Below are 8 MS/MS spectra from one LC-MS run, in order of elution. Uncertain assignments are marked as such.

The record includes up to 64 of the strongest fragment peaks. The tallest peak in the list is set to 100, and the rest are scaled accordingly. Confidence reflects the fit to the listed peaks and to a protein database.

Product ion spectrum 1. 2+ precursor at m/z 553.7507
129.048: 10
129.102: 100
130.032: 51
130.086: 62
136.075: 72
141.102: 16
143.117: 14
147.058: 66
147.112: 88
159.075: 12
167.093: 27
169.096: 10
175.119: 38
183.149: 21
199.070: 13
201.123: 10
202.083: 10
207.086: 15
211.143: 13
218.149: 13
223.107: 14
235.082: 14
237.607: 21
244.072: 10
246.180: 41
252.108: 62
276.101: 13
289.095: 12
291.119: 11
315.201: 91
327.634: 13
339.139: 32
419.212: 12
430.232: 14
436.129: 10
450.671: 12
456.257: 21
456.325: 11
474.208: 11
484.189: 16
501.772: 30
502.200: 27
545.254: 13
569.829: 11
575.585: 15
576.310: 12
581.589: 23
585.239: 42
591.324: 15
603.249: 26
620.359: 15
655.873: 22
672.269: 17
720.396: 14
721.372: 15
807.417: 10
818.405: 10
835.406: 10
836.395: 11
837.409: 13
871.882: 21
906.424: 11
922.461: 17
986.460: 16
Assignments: y1 +K (147.112); y2 +A (218.149); y3 +P (315.201); y4 +D (430.232); y7 +M[+15.9949]QI (818.405); b2 +C[+71.0371]N (289.095); b3 +M[+15.9949] (436.129); y1-H2O (129.102); y1-NH3 (130.086); y2-NH3 (201.123); a1 (147.058)
Interpretation: C[+71.0371]NM[+15.9949]QIDPAK (moderate)

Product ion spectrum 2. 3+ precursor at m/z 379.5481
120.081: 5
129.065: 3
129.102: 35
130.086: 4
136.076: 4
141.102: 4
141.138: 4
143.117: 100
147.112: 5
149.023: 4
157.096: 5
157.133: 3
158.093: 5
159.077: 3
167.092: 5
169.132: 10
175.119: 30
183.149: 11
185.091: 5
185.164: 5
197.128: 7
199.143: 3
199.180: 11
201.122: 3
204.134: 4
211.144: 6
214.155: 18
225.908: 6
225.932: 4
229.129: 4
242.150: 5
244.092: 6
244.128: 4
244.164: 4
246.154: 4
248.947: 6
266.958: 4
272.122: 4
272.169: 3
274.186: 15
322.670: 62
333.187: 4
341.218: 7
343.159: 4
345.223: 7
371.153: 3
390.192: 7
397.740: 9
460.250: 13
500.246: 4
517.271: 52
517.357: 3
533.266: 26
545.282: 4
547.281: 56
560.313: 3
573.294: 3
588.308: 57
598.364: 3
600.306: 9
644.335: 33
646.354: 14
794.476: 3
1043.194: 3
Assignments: y1 +K (147.112); y2 +P (244.164); y3 +P (341.218); y7 (794.476); y7²⁺ (397.740); b1 +[+57.0215]-V (157.096); b2 +D (272.122); b3 +A (343.159); y1-NH3 (130.086); a1 (129.102); a2 (244.128)
Interpretation: [+57.0215]-VDAPVEKPPK (very weak); alternatively VD[+57.0215]APVEKPPK (very weak)

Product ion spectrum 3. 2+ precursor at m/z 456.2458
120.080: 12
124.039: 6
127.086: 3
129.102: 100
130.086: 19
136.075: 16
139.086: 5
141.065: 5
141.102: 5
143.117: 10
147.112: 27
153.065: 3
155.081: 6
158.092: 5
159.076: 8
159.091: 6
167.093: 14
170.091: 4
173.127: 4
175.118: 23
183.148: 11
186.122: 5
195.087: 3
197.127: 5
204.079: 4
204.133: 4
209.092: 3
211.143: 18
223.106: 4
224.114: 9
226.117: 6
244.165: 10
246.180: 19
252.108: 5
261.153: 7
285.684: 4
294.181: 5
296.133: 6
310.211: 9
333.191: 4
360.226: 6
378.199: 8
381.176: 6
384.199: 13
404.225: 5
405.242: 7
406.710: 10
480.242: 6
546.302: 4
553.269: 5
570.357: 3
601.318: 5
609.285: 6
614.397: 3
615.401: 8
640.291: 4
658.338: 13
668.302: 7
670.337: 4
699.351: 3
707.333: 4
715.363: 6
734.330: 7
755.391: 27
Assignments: y1 +K (147.112); y5 (601.318); y6 +G (658.338); y7 +P (755.391); y7²⁺ (378.199); y1-NH3 (130.086); a1 (129.102); internal PGPE (381.176); internal PGPEV (480.242); internal PGPEVE (609.285)
Interpretation: [+57.0215]-VPGPEVEK (moderate)

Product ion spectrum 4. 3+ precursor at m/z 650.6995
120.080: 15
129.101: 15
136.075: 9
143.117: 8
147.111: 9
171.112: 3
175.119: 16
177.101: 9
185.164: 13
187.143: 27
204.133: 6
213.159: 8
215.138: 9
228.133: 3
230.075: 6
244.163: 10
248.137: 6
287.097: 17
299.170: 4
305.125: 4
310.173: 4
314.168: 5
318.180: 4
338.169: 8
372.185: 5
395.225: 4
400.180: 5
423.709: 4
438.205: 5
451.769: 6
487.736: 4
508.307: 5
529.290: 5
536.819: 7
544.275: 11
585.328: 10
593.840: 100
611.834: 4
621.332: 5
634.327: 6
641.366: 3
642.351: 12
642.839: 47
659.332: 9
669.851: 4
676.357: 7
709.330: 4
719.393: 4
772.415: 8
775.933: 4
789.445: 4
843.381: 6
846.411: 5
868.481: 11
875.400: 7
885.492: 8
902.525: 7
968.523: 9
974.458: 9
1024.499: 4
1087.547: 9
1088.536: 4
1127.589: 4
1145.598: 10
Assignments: y1 +K (147.111); y2 +P (244.163); y12²⁺ (669.851); y13²⁺ +V (719.393); y14²⁺ +L (775.933); y16²⁺ +GQ (868.481); b2 +TL (215.138); y1-H2O (129.101); a2 (187.143); imm Y (136.075)
Interpretation: TLGQLVSGH[+57.0215]APTKPVYPK (very weak)

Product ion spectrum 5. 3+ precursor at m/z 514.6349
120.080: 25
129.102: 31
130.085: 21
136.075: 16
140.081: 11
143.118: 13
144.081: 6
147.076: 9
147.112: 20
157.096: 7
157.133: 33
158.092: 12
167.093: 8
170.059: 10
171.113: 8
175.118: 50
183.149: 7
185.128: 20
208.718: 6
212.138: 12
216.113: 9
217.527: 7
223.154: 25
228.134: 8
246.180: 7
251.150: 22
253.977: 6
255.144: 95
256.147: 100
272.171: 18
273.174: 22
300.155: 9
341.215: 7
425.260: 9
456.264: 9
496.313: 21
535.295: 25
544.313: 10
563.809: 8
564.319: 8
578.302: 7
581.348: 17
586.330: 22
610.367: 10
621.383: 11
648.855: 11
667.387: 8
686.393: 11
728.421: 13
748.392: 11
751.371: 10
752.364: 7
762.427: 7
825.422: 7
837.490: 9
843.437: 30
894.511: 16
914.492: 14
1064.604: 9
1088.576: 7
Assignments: y1 +K (147.112); y2 +V (246.180); y5 +H[+57.0215]VA (610.367); y6 +G (667.387); y8 +GL (837.490); y9 +G (894.511); y11 +GL (1064.604); b2 +HL (251.150); b6 (535.295); b9 +LGG (762.427); b12²⁺ +LGH[+57.0215] (563.809); b14²⁺ +VA (648.855); y1-H2O (129.102); y1-NH3 (130.085); a2 (223.154); internal GVA (228.134); internal LGVA (341.215)
Interpretation: HLGVAGLGGLGH[+57.0215]VAVK (strong)
Mods: carbamidomethylation on H12; Elemental formula: C69H116N22O18; Share of listed intensity explained: 25%; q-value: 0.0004

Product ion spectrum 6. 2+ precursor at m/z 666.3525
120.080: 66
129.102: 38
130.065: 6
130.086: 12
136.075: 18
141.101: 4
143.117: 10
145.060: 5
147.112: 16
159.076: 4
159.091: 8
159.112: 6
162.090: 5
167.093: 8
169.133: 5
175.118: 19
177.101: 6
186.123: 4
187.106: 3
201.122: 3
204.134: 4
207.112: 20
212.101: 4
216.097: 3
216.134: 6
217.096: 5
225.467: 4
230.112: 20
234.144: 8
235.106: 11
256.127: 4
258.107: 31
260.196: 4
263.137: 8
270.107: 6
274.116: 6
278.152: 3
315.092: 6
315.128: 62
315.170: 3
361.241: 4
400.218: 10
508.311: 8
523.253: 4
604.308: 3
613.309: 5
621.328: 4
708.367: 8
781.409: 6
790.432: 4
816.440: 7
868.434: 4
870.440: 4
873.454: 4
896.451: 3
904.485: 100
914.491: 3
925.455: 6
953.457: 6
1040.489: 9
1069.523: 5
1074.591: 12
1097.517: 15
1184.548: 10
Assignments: y1 +R (175.118); y5 (621.328); y6 +S (708.367); y8 +PV (904.485); y10 +GI (1074.591); b2 +[+57.0215]-AE (258.107); b3 +G (315.128); y5-NH3 (604.308); a2 (230.112); internal VS-CO (159.112); internal VS (187.106); imm Y (136.075)
Interpretation: [+57.0215]-AEGIPVSPYSVR (weak); alternatively AE[+57.0215]GIPVSPYSVR (very weak)

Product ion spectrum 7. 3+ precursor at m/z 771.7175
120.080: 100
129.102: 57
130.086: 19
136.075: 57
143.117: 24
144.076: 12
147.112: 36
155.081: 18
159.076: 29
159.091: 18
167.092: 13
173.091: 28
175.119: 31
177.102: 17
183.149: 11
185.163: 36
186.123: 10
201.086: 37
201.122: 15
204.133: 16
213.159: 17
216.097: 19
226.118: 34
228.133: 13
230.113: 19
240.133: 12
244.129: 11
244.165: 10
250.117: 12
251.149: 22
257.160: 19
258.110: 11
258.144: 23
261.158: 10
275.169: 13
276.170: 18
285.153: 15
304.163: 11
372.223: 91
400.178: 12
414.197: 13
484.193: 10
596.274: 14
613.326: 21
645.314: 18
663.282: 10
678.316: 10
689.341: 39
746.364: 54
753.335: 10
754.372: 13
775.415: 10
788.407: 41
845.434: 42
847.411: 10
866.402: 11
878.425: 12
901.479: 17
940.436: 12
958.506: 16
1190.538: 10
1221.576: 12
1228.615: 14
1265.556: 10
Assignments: y1 +K (147.112); y2 +Q (275.169); y3 +P (372.223); y5 +TD[+57.0215] (645.314); y6 +T (746.364); y7 +V (845.434); y8 +L (958.506); b2 +AE (201.086); b8 (878.425); b13²⁺ (678.316); y1-H2O (129.102); y1-NH3 (130.086); y2-H2O (257.160); y2-NH3 (258.144); b12-H2O (1190.538); b12-NH3²⁺ (596.274); a2 (173.091); imm F (120.080)
Interpretation: AEEAINHLGADSFLVTTD[+57.0215]PQK (weak)

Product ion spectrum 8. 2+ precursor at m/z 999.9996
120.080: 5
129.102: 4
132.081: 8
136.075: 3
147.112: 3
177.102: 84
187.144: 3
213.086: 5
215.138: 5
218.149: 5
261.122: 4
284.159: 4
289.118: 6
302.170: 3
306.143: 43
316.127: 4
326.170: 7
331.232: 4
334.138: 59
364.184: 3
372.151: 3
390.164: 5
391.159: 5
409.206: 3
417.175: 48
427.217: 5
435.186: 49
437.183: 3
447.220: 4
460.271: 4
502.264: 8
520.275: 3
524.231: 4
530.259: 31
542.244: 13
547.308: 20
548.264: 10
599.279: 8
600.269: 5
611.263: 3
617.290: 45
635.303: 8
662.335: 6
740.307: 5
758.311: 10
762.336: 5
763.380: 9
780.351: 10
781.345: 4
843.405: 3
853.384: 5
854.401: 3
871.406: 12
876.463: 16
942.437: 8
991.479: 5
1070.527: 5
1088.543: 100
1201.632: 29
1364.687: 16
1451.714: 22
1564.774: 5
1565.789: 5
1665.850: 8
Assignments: y1 +K (147.112); y2 +A (218.149); y3 +L (331.232); y4 +E (460.271); y5 +S (547.308); y6 +D (662.335); y7 +T (763.380); y8 +L (876.463); y10 +PD (1088.543); y11 +L (1201.632); y12 +Y (1364.687); y13 +S (1451.714); y15 +TL (1665.850); b2 +[+57.0215]-FE (334.138); b3 +T (435.186); b4 +L (548.264); b5 +S (635.303); y1-H2O (129.102); y10-H2O (1070.527); b2-H2O (316.127); b3-H2O (417.175); b4-H2O (530.259); b5-H2O (617.290); b6-H2O (780.351); a1 (177.102); a2 (306.143); a4 (520.275); internal TL-CO (187.144); internal PD (213.086); internal TL (215.138); internal TLS-H2O (284.159); internal TLS (302.170); internal LPD (326.170); internal LSY (364.184); internal PDLT (427.217); internal PDLTD (542.244); imm F (120.080); imm Y (136.075)
Interpretation: [+57.0215]-FETLSYLPDLTDSELAK (weak); alternatively FE[+57.0215]TLSYLPDLTDSELAK (very weak)

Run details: This sample is of Arabidopsis thaliana origin. The study looks for proteins that interact with QQS during Arabidopsis pollen development. Anther proteins from wild type and from plants overexpressing tagged QQS (35S:QQS-Flag or 35S:QQS-GFP) at flower stages 12-15 were immunoprecipitated with anti-Flag or GFP-Trap beads and analysed by mass spectrometry. Proteins were cut into peptides with trypsin. The measurements used LTQ as the mass spectrometer and HCD for fragmentation.